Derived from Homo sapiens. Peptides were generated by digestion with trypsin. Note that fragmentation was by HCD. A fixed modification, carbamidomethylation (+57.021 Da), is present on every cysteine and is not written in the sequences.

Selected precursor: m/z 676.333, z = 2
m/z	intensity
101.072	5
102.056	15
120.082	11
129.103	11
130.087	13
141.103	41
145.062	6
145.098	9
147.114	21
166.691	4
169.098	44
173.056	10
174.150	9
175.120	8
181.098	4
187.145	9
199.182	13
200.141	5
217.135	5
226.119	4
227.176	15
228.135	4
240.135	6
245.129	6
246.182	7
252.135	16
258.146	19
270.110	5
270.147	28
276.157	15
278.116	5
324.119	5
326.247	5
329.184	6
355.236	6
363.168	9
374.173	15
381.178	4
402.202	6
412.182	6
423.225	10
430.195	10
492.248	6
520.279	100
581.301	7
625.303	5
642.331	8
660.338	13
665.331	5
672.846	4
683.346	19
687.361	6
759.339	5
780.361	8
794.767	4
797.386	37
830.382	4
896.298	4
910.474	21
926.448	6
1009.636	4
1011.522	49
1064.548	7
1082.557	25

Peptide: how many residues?
11 residues.

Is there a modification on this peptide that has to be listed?
Affirmative: carbamylation on the N-terminus.

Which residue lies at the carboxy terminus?
Lysine, written K.

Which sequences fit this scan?
[Carbamyl]-EPATINYPFEK
P(correct): 99%
Next best: n/a

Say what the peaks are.
102.06 = imm E, 120.08 = imm F, 129.10 = y1-H2O, 130.09 = y1-NH3, 141.10 = int(PA-CO), 145.06 = a1, 147.11 = y1, 169.10 = int(PA), 173.06 = b1, 200.14 = int(IN-CO), 217.14 = int(PF-CO), 228.14 = int(IN), 245.13 = int(PF), 252.14 = int(PAT-H2O), 258.15 = y2-H2O, 270.11 = b2, 270.15 = int(PAT), 276.16 = y2, 278.12 = int(NY), 329.18 = int(TIN), 374.17 = int(PFE), 423.23 = y3, 492.25 = int(TINY), 520.28 = y4, 581.30 = y10-H2O²⁺, 660.34 = int(PATINY), 665.33 = y5-H2O, 683.35 = y5, 780.36 = y6-NH3, 797.39 = y6, 910.47 = y7, 1011.52 = y8, 1064.55 = y9-H2O, 1082.56 = y9